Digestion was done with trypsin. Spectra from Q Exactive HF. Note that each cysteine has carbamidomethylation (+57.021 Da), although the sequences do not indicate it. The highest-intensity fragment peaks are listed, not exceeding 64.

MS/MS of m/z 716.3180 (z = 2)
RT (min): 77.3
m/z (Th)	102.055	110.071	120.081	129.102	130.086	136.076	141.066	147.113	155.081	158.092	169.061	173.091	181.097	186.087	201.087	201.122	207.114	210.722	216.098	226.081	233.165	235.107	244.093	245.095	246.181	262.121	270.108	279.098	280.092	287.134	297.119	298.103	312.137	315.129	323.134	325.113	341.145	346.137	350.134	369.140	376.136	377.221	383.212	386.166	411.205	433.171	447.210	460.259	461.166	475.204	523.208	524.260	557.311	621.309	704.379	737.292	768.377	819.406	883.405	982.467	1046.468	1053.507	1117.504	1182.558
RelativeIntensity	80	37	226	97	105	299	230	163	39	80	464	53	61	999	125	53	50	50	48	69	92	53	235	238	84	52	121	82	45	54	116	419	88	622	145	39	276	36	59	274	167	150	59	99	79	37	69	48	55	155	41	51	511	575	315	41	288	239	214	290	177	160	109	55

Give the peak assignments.
147.113 y1 +K
246.181 y2 +V
377.221 y3 +M
524.260 y4 +M[+15.9949]
621.309 y5 +P
768.377 y6 +F
883.405 y7 +D
1046.468 y8 +Y
1117.504 y9 +A
186.087 b2 +AN
315.129 b3 +E
386.166 b4 +A
129.102 y1-H2O
130.086 y1-NH3
460.259 y4-CH4SO
557.311 y5-CH4SO
704.379 y6-CH4SO
819.406 y7-CH4SO
982.467 y8-CH4SO
1053.507 y9-CH4SO
1182.558 y10-CH4SO
169.061 b2-NH3
297.119 b3-H2O
298.103 b3-NH3
369.140 b4-NH3
158.092 a2
287.134 a3
173.091 int. EA-CO
201.087 int. EA
207.114 int. AY-CO
216.098 int. NE-CO
226.081 int. NE-H2O
235.107 int. AY
244.093 int. NE
245.095 int. PM[+15.9949]
279.098 int. YD
350.134 int. AYD
376.136 int. PM[+15.9949]M
475.204 int. PM[+15.9949]MV
523.208 int. FPM[+15.9949]M
102.055 imm(E)
120.081 imm(F)
136.076 imm(Y)

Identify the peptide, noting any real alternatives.
ANEAYDFPM[+15.9949]MVK, probability 0.90 or ANEAYDFPMM[+15.9949]VK, probability 0.05

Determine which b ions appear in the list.
b2, b3 and b4.

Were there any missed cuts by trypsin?
None were missed.

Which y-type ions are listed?
y1, y2, y3, y4, y5, y6, y7, y8 and y9.